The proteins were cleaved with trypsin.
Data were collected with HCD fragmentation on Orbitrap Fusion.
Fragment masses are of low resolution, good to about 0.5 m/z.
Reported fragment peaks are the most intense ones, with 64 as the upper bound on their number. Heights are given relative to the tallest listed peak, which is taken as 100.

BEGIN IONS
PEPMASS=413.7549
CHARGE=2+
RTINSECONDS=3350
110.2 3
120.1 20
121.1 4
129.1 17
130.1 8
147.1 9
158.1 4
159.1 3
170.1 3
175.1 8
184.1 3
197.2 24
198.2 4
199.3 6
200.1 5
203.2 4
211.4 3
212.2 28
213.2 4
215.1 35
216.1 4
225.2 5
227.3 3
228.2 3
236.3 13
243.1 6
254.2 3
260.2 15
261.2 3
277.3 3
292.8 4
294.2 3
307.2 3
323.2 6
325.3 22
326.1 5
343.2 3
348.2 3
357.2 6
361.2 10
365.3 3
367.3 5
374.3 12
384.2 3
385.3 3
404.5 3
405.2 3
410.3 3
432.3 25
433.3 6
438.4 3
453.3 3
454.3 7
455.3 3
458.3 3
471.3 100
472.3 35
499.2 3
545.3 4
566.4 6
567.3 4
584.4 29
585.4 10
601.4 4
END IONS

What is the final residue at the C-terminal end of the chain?
It is lysine (K).

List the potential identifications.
{"EILPNLK": "99%"}

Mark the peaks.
[(129.1, "y1-H2O"), (147.1, "y1"), (215.1, "a2"), (225.2, "b2-H2O"), (236.3, "y4^2"), (243.1, "b2"), (260.2, "y2"), (357.2, "y3-NH3"), (374.3, "y3"), (454.3, "y4-NH3"), (455.3, "y4-NH3 M+1"), (471.3, "y4"), (472.3, "y4 M+1"), (584.4, "y5"), (585.4, "y5 M+1")]

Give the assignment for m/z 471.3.
m/z 471.3 represents y4, namely the last 4 residues (PNLK), charge 1+.

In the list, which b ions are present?
b2.

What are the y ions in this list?
y1, y2, y3, y4 and y5.